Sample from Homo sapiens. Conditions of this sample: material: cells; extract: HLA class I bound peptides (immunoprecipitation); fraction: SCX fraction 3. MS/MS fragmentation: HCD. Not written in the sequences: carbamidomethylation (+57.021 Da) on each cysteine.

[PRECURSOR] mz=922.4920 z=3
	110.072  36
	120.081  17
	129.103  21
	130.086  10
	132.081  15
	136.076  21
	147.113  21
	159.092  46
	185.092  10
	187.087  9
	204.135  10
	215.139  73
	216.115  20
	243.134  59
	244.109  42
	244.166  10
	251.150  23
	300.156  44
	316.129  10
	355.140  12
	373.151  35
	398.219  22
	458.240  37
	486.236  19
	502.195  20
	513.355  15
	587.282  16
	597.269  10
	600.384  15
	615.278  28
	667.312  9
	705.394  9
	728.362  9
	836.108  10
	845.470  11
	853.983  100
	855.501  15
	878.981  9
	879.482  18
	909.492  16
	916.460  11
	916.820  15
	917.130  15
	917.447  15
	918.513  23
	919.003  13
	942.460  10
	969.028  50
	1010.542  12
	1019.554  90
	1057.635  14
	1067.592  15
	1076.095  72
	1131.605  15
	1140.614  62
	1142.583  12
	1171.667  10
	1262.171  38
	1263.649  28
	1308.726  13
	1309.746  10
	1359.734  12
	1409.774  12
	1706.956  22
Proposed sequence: IEGWELTTEPSLTHNSSGLLSPLRK (0.99)
Modifications: none; Chemical formula: C122H197N33O40; Monoisotopic mass: 2764.4396 Da; Error: +5.3 ppm; Bonds covered: 12 of 24; Protein match: E3 ubiquitin-protein ligase listerin (LTN1, O94822); Location: 563-587; Species: Homo sapiens; Precursor neutral mass: 2764.454 Da; Order taken from the database: I1-E2, T8-E9, P10-L12, T13-N15, S16-L20, P22-R24
Peak identities: {"y16++": 853.983, "y19++": 1019.554, "a2": 215.139, "y20++": 1076.095, "y21++": 1140.614, "b2": 243.134, "y18++": 969.028, "imm(W)": 159.092, "b3": 300.156, "int. GW": 244.109, "y23++": 1262.171, "a4": 458.240, "imm(H)": 110.072, "int. EGW": 373.151, "b5": 615.278, "y16": 1706.956, "y1-H2O": 129.103, "y1": 147.113, "int. GW-CO": 216.115, "int. EGWE": 502.195, "b4": 486.236, "a5": 587.282, "y17-H2O++": 909.492, "prec-NH3+++": 916.820, "y21-H2O++": 1131.605, "y5": 600.384, "y4": 513.355, "y10": 1057.635, "y19-H2O++": 1010.542, "int. EGW-H2O": 355.140, "y16-NH3++": 845.470, "int. WE": 316.129, "y1-NH3": 130.086, "b5-H2O": 597.269, "int. PS": 185.092, "b6": 728.362, "y13++": 705.394}